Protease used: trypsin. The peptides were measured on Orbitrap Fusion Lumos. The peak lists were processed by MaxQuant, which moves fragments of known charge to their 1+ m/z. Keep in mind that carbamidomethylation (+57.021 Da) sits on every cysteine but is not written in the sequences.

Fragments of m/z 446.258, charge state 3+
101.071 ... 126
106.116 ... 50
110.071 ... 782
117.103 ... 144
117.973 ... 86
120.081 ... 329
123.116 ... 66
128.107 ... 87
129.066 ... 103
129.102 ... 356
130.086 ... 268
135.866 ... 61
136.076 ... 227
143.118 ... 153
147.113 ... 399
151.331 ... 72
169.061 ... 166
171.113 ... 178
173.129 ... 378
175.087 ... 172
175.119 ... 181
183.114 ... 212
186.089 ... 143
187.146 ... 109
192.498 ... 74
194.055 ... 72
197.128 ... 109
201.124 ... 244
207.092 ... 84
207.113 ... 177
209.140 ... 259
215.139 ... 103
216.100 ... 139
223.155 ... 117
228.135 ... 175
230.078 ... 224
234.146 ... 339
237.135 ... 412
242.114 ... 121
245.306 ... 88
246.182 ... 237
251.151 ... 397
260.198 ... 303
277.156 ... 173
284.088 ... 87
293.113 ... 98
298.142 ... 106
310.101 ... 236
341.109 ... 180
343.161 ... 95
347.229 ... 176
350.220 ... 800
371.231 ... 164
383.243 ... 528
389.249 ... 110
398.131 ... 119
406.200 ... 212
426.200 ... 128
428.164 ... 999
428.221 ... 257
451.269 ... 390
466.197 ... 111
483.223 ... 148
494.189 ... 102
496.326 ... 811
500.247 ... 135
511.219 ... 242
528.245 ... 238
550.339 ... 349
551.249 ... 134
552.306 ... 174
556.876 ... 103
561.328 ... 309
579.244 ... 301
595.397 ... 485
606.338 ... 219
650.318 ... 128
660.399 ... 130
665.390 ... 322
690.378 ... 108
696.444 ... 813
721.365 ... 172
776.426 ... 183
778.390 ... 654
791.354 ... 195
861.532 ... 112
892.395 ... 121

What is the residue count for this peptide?
It has 12 residues.

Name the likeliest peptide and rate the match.
LGQDNITVLHVK (almost certain)

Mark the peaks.
y1 at 147.113; y2 at 246.182; y3 at 383.243; y4 at 496.326; y5 at 595.397; y6 at 696.444; b2 at 171.113; b5 at 528.245; y1-H2O at 129.102; y1-NH3 at 130.086; b5-NH3 at 511.219; a2 at 143.118; a5 at 500.247; internal-DNI at 343.161; internal-VLH at 350.220; internal-TVLH at 451.269; imm Q at 101.071; imm H at 110.071

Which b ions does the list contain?
b2 and b5.

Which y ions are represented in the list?
y1, y2, y3, y4, y5 and y6.

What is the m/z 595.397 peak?
m/z 595.397 represents y5, namely the last 5 residues (VLHVK), charge 1+.

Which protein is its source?
RNA polymerase II elongation factor ELL2 (ELL2, O00472), residues 22 to 33.